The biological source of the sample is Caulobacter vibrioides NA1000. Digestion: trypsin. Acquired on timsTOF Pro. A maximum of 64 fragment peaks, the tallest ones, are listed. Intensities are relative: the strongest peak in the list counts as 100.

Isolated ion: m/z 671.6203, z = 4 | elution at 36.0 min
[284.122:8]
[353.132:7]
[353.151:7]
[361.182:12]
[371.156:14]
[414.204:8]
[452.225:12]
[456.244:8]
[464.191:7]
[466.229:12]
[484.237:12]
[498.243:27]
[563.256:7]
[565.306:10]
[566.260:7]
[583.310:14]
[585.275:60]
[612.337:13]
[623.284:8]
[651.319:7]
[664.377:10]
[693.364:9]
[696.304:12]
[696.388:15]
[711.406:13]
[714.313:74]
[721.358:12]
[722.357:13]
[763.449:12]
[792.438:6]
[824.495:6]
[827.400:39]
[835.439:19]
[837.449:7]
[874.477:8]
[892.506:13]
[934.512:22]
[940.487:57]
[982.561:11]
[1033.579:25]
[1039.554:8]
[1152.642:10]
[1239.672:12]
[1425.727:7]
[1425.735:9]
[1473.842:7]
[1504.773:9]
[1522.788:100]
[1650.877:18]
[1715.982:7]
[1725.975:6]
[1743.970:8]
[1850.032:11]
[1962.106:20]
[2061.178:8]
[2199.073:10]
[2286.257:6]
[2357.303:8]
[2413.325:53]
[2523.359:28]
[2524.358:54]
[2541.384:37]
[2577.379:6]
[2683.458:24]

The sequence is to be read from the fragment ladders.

The precursor at m/z 671.6203 with charge 4+ has a neutral mass of 2682.452 Da.

From a start of water plus a proton (19.018), the y ions read from the C-terminal end:
y(n) 361.182: +342.164 = a gap that could be R + W
y(n) 498.243: +137.061 = H
y(n) 585.275: +87.032 = S
y(n) 714.313: +129.038 = E
y(n) 827.400: +113.087 = L/I
y(n) 940.487: +113.087 = L/I
y(n) 1039.554: +99.067 = V
y(n) 1152.642: +113.088 = L/I
y(n) 1239.672: +87.030 = S
y(n) 1425.735: +186.063 = a gap that could be W, or A + D, or E + G
y(n) 1522.788: +97.053 = P
y(n) 1650.877: +128.089 = K
y(n) 1962.106: +311.229 = an unassigned stretch
y(n) 2061.178: +99.072 = V
y(n) 2413.325: +352.147 = an unassigned stretch
y(n) 2541.384: +128.059 = Q
Delta (MH+ - last y): 142.08 = perhaps A + A

Here is the b series, read from the N-terminus and starting from a proton (1.007):
b(n) 623.284: +622.277 = an unassigned stretch
b(n) 722.357: +99.073 = V
b(n) 835.439: +113.082 = L/I
b(n) 934.512: +99.073 = V
b(n) 1033.579: +99.067 = V
b(n) 1743.970: +710.391 = an unassigned stretch

Combined: [142.08]Q[352.147]VLVVKP[186.063]SLVLLESH[342.164]. These steps give only the mass of each gap. Read L as L or I.

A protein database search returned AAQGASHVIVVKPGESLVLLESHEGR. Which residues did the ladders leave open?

AA accounts for the 142.08 gap (calc. 142.074).
GASH accounts for the 352.147 gap (calc. 352.150).
GE accounts for the 186.063 gap (calc. 186.064).
EGR accounts for the 342.164 gap (calc. 342.165).
The peptide's calculated mass is 2682.445 Da.

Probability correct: 0.99
Matched peaks: 1522.79 = y14; 714.31 = y6; 585.28 = y5; 940.49 = y8; 2524.36 = y24-NH3; 2413.33 = y23; 827.40 = y7; 2541.38 = y24; 2523.36 = y24-H2O; 498.24 = y4; 1033.58 = b11; 2683.46 = p; 934.51 = b10; 1962.11 = y18; 835.44 = b9; 1650.88 = y15; 583.31 = int. PGESLV; 371.16 = int. PGES; 722.36 = b8; 1239.67 = y11; 484.24 = int. PGESL; 696.30 = y6-H2O; 361.18 = y3; 1152.64 = y10; 1504.77 = y14-H2O; 1425.74 = y13; 414.20 = y7++; 1039.55 = y9; 1743.97 = b18; 2061.18 = y19; 284.12 = int. PGE; 623.28 = b7; 1715.98 = a18; 1725.98 = b18-H2O